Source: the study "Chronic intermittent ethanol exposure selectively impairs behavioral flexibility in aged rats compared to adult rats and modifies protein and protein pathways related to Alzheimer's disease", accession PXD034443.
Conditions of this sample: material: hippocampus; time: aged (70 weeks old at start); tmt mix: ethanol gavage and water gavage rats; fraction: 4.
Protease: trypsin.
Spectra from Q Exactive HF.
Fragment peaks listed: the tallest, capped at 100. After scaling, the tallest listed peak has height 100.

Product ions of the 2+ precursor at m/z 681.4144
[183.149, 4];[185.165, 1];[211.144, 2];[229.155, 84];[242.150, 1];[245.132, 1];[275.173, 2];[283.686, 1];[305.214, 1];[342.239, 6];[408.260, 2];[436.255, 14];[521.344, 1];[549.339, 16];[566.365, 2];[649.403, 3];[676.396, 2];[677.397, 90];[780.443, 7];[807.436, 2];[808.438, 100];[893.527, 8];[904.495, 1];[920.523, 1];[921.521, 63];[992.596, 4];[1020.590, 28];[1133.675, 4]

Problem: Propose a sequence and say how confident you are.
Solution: {"(tmtpro)-MLQMLVLPL": "99%"}

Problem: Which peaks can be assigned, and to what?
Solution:
ion	m/z
y2-H2O	211.144
y2	229.155
internal LQ	242.150
internal ML	245.132
cleaved tag	305.214
y3	342.239
a1	408.260
b1	436.255
a2	521.344
b2	549.339
a3	649.403
b3	677.397
a4	780.443
b4	808.438
a5	893.527
b5-NH3	904.495
b5	921.521
a6	992.596
b6	1020.590
b7	1133.675